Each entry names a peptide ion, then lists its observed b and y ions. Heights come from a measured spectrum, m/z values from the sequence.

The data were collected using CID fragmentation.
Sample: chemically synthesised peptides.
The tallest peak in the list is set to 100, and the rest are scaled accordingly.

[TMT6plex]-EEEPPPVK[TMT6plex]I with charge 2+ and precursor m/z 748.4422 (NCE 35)
1. 879.586 Th / 100.00 = y6
2. 617.298 Th / 91.99 = b3
3. 682.895 Th / 37.99 = b8++
4. 488.255 Th / 25.00 = b2
5. 714.351 Th / 21.00 = b4
6. 685.481 Th / 17.00 = y4
7. 489.360 Th / 13.00 = y2
8. 782.534 Th / 13.00 = y5
9. 359.213 Th / 9.00 = b1
10. 588.428 Th / 7.00 = y3
11. 1008.629 Th / 7.00 = y7
12. 1137.672 Th / 6.00 = y8
13. 1007.525 Th / 5.00 = b7
14. 440.297 Th / 3.00 = y6++
15. 908.456 Th / 3.00 = b6
16. 569.339 Th / 2.00 = y8++
17. 811.404 Th / 2.00 = b5
18. 391.771 Th / 1.00 = y5++

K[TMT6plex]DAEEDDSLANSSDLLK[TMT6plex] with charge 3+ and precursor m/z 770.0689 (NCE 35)
1. 966.965 Th / 100.00 = b16++
2. 376.276 Th / 62.99 = y1
3. 1076.615 Th / 39.99 = y8
4. 489.360 Th / 32.01 = y2
5. 752.852 Th / 31.01 = b12++
6. 910.423 Th / 24.00 = b15++
7. 652.314 Th / 18.01 = b10++
8. 717.471 Th / 16.00 = y4
9. 709.336 Th / 15.00 = b11++
10. 616.796 Th / 13.00 = b9++
11. 804.503 Th / 11.00 = y5
12. 602.444 Th / 10.00 = y3
13. 1005.578 Th / 10.00 = y7
14. 891.535 Th / 9.00 = y6
15. 796.368 Th / 8.00 = b13++
16. 560.254 Th / 7.00 = b8++
17. 696.383 Th / 7.00 = y11++
18. 853.881 Th / 7.00 = b14++
19. 673.372 Th / 6.00 = b4
20. 753.896 Th / 6.00 = y12++
21. 1032.468 Th / 6.00 = b7
22. 301.726 Th / 4.00 = y3++
23. 473.292 Th / 4.00 = b2
24. 638.869 Th / 4.00 = y10++
25. 975.971 Th / 4.00 = y16++
26. 359.239 Th / 3.00 = y4++
27. 544.329 Th / 3.00 = b3
28. 595.353 Th / 3.00 = y9++
29. 818.417 Th / 3.00 = y13++
30. 917.441 Th / 3.00 = b6
31. 1232.584 Th / 3.00 = b9
32. 446.271 Th / 2.00 = y6++
33. 459.224 Th / 2.00 = b6++
34. 503.293 Th / 2.00 = y7++
35. 802.414 Th / 2.00 = b5
36. 882.939 Th / 2.00 = y14++
37. 918.457 Th / 2.00 = y15++
38. 1119.500 Th / 2.00 = b8
39. 1303.621 Th / 2.00 = b10
40. 272.668 Th / 1.00 = b3++
41. 401.711 Th / 1.00 = b5++
42. 402.755 Th / 1.00 = y5++
43. 538.811 Th / 1.00 = y8++

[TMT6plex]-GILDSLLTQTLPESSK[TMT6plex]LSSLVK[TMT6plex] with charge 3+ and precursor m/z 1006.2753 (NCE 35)
1. 988.096 Th / 100.00 = y14++
2. 941.587 Th / 85.21 = b7
3. 376.276 Th / 55.57 = y1
4. 875.576 Th / 51.86 = y6
5. 817.000 Th / 48.14 = y11++
6. 1195.219 Th / 44.43 = y18++
7. 924.066 Th / 37.04 = y13++
8. 1321.275 Th / 37.04 = b21++
9. 628.387 Th / 33.33 = b4
10. 703.953 Th / 33.33 = y9++
11. 1309.275 Th / 29.64 = y20++
12. 873.542 Th / 25.93 = y12++
13. 1038.620 Th / 25.93 = y15++
14. 1252.733 Th / 25.93 = y19++
15. 1632.994 Th / 25.93 = y11
16. 828.503 Th / 22.22 = b6
17. 1319.866 Th / 22.22 = y8
18. 675.460 Th / 18.52 = y4
19. 1384.825 Th / 18.52 = b11
20. 400.276 Th / 14.82 = b2
21. 475.344 Th / 14.82 = y2
22. 513.360 Th / 14.82 = b3
23. 660.437 Th / 14.82 = y8++
24. 1071.625 Th / 14.82 = b16++
25. 1128.167 Th / 14.82 = b17++
26. 1171.683 Th / 14.82 = b18++
27. 1271.741 Th / 14.82 = b10
28. 588.428 Th / 11.11 = y3
29. 715.419 Th / 11.11 = b5
30. 762.492 Th / 11.11 = y5
31. 1042.635 Th / 11.11 = b8
32. 1095.161 Th / 11.11 = y16++
33. 1535.941 Th / 11.11 = y10
34. 1610.920 Th / 11.11 = b13
35. 768.474 Th / 7.41 = y10++
36. 1170.693 Th / 7.41 = b9
37. 1215.199 Th / 7.41 = b19++
38. 1232.834 Th / 3.70 = y7
39. 1365.817 Th / 3.70 = y21++
40. 1406.898 Th / 3.70 = y9
41. 1481.878 Th / 3.70 = b12
42. 1847.125 Th / 3.70 = y13

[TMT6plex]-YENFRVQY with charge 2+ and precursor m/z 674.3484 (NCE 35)
1. 583.811 Th / 100.00 = b7++
2. 470.248 Th / 56.98 = b5++
3. 522.276 Th / 32.01 = b2
4. 826.421 Th / 27.00 = y6
5. 636.319 Th / 25.00 = b3
6. 955.463 Th / 22.00 = y7
7. 393.234 Th / 16.00 = b1
8. 783.387 Th / 15.00 = b4
9. 519.782 Th / 11.00 = b6++
10. 712.378 Th / 8.00 = y5
11. 939.489 Th / 5.00 = b5
12. 565.309 Th / 4.00 = y4
13. 310.140 Th / 2.00 = y2
14. 409.208 Th / 2.00 = y3
15. 1038.557 Th / 2.00 = b6
16. 1166.616 Th / 1.00 = b7

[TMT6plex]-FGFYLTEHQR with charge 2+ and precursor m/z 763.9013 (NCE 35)
1. 1087.566 Th / 100.00 = b7
2. 440.236 Th / 71.00 = y3
3. 1150.564 Th / 70.02 = y9
4. 676.845 Th / 56.01 = b9++
5. 946.474 Th / 46.00 = y7
6. 744.392 Th / 42.99 = b4
7. 857.476 Th / 41.99 = b5
8. 581.328 Th / 36.01 = b3
9. 783.411 Th / 30.00 = y6
10. 958.524 Th / 29.00 = b6
11. 1352.684 Th / 28.00 = b9
12. 377.239 Th / 27.00 = b1
13. 670.327 Th / 27.00 = y5
14. 612.816 Th / 23.00 = b8++
15. 1224.625 Th / 21.00 = b8
16. 434.260 Th / 18.01 = b2
17. 1093.542 Th / 18.01 = y8
18. 569.279 Th / 14.00 = y4
19. 303.178 Th / 6.00 = y2
20. 473.741 Th / 3.00 = y7++
21. 575.786 Th / 2.00 = y9++

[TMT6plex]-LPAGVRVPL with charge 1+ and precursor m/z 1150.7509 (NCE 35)
1. 823.535 Th / 100.00 = b6
2. 922.604 Th / 40.99 = b7
3. 808.504 Th / 28.00 = y8
4. 667.434 Th / 23.00 = b5
5. 568.366 Th / 14.00 = b4
6. 1019.656 Th / 12.00 = b8
7. 343.254 Th / 8.00 = b1
8. 511.344 Th / 8.00 = b3
9. 640.414 Th / 6.00 = y6
10. 484.324 Th / 3.00 = y4
11. 440.307 Th / 2.00 = b2
12. 711.451 Th / 2.00 = y7

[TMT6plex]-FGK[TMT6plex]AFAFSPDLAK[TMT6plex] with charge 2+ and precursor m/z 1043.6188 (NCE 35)
1. 1526.841 Th / 100.00 = b10
2. 560.397 Th / 99.02 = y3
3. 1227.729 Th / 60.01 = b7
4. 772.477 Th / 54.00 = y5
5. 855.503 Th / 52.00 = y12++
6. 859.509 Th / 45.00 = y6
7. 1006.577 Th / 41.99 = y7
8. 1314.761 Th / 40.99 = b8
9. 1009.624 Th / 38.99 = b5
10. 1080.661 Th / 37.01 = b6
11. 862.555 Th / 36.01 = b4
12. 376.276 Th / 33.01 = y1
13. 1710.962 Th / 33.01 = b12
14. 1077.614 Th / 32.01 = y8
15. 763.924 Th / 30.00 = b10++
16. 791.518 Th / 30.00 = b3
17. 1295.720 Th / 30.00 = y10
18. 1224.683 Th / 27.00 = y9
19. 447.313 Th / 17.00 = y2
20. 1639.925 Th / 15.00 = b11
21. 826.992 Th / 13.00 = y11++
22. 1709.999 Th / 12.00 = y12
23. 657.884 Th / 10.00 = b8++
24. 377.239 Th / 6.00 = b1
25. 675.424 Th / 6.00 = y4
26. 820.466 Th / 5.00 = b11++
27. 648.363 Th / 3.00 = y10++
28. 614.368 Th / 2.00 = b7++
29. 1411.814 Th / 2.00 = b9
30. 1652.978 Th / 2.00 = y11
31. 434.260 Th / 1.00 = b2
32. 539.311 Th / 1.00 = y8++